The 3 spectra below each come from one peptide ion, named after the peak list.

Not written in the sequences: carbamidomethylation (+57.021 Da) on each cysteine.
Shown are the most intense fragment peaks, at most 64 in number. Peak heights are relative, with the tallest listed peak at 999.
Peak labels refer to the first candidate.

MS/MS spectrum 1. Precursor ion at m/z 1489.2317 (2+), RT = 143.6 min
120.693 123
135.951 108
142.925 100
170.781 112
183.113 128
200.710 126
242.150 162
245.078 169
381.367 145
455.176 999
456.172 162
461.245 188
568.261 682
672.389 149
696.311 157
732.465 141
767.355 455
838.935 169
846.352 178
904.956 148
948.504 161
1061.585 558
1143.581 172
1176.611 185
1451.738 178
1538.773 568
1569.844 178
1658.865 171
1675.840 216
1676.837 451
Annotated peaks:
461.245	y4
948.504	y9
1061.585	y10 +L
1176.611	y11 +D
1451.738	y13 +FQ
1538.773	y14 +S
1675.840	y15 +H
455.176	b4
568.261	b5 +L
696.311	b6 +Q
767.355	b7 +A
183.113	a2
242.150	LQ internal
245.078	ED internal
Sequences that fit:
1. (-17.03)-QVEDLQATFSSIHSFQDLSSSILAQSR (confidence 90%)
Modifications: cyclisation to pyroglutamate on the N-terminus
Calculated mass: 2976.4465 Da
Precursor mass error: +0.8 ppm
From protein: Perilipin-3 (PLIN3, O60664)
Protein positions: 365-391

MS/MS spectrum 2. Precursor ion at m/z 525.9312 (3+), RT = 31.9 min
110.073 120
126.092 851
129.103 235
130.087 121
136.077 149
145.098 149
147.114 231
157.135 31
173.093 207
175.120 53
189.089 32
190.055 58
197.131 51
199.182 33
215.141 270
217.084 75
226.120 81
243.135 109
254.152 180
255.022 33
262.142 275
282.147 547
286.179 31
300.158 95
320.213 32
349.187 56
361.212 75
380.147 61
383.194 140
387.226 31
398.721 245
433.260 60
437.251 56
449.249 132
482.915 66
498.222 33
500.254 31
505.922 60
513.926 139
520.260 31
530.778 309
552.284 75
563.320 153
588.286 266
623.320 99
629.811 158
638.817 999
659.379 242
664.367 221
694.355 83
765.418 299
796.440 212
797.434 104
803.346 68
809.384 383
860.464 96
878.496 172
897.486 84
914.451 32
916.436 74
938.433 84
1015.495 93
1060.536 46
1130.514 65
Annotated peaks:
147.114	y1 +K
262.142	y2 +D
361.212	y3 +V
659.379	y6 +ANL
796.440	y7 +H
398.721	y7²⁺
897.486	y8 +T
449.249	y8²⁺
530.778	y9²⁺ +Y
588.286	y10²⁺ +D
638.817	y11²⁺ +T
300.158	b2 +(+42.01)-EK
129.103	y1-H2O
130.087	y1-NH3
629.811	y11-H2O²⁺
694.355	y12-NH3²⁺
282.147	b2-H2O
383.194	b3-H2O
498.222	b4-H2O
520.260	prec-NH3³⁺
189.089	TD-CO internal
217.084	TD internal
380.147	TDY internal
110.073	H immonium
136.077	Y immonium
Sequences that fit:
1. (+42.01)-EKTDYTHANLVDK (confidence 99%)
Modifications: acetylation on the N-terminus
Calculated mass: 1574.7577 Da
Precursor mass error: +8.9 ppm
From protein: LRP2-binding protein (LRP2BP, Q9P2M1)
Protein positions: 33-45

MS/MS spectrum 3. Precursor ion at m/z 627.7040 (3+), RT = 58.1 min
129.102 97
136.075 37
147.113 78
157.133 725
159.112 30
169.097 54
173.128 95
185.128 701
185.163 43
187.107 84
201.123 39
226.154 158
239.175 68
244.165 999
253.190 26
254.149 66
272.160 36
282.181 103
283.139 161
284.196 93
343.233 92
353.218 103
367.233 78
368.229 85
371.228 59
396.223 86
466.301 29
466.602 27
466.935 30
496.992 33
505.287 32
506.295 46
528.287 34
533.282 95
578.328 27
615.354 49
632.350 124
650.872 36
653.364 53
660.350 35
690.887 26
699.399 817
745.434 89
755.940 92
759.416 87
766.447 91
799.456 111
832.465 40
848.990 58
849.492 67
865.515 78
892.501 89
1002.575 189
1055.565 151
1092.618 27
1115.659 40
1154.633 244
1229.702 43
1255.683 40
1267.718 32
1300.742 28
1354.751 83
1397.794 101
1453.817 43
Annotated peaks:
147.113	y1 +K
244.165	y2 +P
343.233	y3 +V
506.295	y4 +Y
653.364	y5 +F
865.515	y7 +VL
1002.575	y8 +H
1229.702	y10 +NI
615.354	y10²⁺
1300.742	y11 +A
650.872	y11²⁺
1397.794	y12 +P
699.399	y12²⁺
755.940	y13²⁺ +L
799.456	y14²⁺ +S
848.990	y15²⁺ +V
185.128	b2 +AL
284.196	b3 +V
371.228	b4 +S
766.447	b8
1115.659	b11 +IHV
129.102	y1-H2O
226.154	y2-H2O
690.887	y12-NH3²⁺
353.218	b4-H2O
466.301	b5-H2O
157.133	a2
159.112	VS-CO internal
169.097	PA internal
173.128	SL-CO internal
187.107	VS internal
201.123	SL internal
282.181	LPA internal
283.139	PAN internal
396.223	LPAN internal
533.282	PANIH internal
632.350	PANIHV internal
136.075	Y immonium
849.492	y15²⁺ 13C
Sequences that fit:
1. ALVSLPANIHVLFYVPK (confidence 99%)
Modifications: none
Calculated mass: 1880.0924 Da
Precursor mass error: -1.2 ppm
From protein: BPI fold-containing family B member 3 (BPIFB3, P59826)
Protein positions: 352-368

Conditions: Organism(s): Homo sapiens. Cleaved with trypsin. Fragmentation was done with HCD.